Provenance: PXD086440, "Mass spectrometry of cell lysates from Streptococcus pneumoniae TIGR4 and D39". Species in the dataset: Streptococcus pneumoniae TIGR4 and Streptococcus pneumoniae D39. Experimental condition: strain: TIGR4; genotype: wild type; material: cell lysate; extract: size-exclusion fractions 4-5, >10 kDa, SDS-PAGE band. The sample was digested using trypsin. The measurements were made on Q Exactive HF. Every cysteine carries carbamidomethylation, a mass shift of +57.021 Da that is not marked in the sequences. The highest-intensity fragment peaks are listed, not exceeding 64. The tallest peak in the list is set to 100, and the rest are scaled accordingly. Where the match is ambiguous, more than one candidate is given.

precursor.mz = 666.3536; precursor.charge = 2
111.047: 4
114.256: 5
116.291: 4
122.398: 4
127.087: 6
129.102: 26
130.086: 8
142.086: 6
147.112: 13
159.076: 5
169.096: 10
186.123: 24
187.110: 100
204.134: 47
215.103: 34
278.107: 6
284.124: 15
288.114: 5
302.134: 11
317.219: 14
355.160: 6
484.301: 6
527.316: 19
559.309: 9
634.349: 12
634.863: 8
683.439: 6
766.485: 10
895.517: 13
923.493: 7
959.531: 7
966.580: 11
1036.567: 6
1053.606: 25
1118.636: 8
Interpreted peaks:
y_1+ +K: 147.112
y_2+ +G: 204.134
y_3+ +I: 317.219
y_8+: 959.531
y_10++ +SA: 559.309
b_2+ +DV: 215.103
b_3+ +S: 302.134
y_1-H2O+: 129.102
y_1-NH3+: 130.086
y_2-H2O+: 186.123
y_10-CH4SO+: 1053.606
b_3-H2O+: 284.124
b_4-H2O+: 355.160
a_2+: 187.110
precursor-CH4SO++: 634.349
int(SA): 159.076
Leading candidate: DVSAEM(+15.99)RPIIGK - secure, 99%
Modifications: oxidation on M6
Calculated mass: 1330.6915 Da
Bonds covered: 6 of 11
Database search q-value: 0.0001
Taxon: Streptococcus pneumoniae
Order taken from the database: D1-V2, E5-I9